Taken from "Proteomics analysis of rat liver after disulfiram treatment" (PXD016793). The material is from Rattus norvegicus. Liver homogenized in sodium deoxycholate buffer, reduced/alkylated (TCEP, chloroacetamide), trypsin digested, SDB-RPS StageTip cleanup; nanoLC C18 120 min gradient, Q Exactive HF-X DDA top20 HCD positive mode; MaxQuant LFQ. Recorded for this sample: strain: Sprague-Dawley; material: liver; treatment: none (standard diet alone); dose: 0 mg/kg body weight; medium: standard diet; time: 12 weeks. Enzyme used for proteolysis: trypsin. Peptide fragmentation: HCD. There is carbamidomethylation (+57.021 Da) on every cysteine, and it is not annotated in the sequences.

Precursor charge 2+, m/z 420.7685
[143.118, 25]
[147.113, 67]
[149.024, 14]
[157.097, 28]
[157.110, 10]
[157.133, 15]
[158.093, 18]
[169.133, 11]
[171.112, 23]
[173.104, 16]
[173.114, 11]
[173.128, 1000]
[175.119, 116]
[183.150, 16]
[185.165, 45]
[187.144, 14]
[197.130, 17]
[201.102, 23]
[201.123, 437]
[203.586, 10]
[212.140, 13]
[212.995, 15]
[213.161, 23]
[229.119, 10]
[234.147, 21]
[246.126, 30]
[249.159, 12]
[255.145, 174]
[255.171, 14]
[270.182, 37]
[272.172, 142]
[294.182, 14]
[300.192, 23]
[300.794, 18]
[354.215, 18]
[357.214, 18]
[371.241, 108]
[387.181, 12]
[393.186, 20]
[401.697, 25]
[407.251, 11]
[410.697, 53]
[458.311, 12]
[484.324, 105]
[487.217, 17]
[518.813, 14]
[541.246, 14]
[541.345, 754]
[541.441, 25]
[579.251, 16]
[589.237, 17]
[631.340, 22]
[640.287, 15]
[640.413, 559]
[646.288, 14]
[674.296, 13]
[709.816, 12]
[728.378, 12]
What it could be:
  SLVGIVPR (90%)
Modified residues: none
Molecular formula: C38H69N11O10
Monoisotopic mass: 839.5229 Da
Error: -0.5 ppm
Matched intensity: 85%
Cleavages seen: 6 of 7
Neutral mass: 839.522 Da
Fragment assignments: 173.13 a2; 541.35 y5; 640.41 y6; 201.12 b2; 255.15 y2-NH3; 272.17 y2; 175.12 y1; 371.24 y3; 484.32 y4; 185.17 int(LV-CO); 270.18 int(LVG); 157.10 int(VG); 143.12 int(GI-CO); 300.19 b3; 171.11 int(GI); 213.16 int(LV); 354.22 y3-NH3; 357.21 b4; 158.09 y1-NH3; 197.13 int(VP); 169.13 int(VP-CO); 157.11 y1-H2O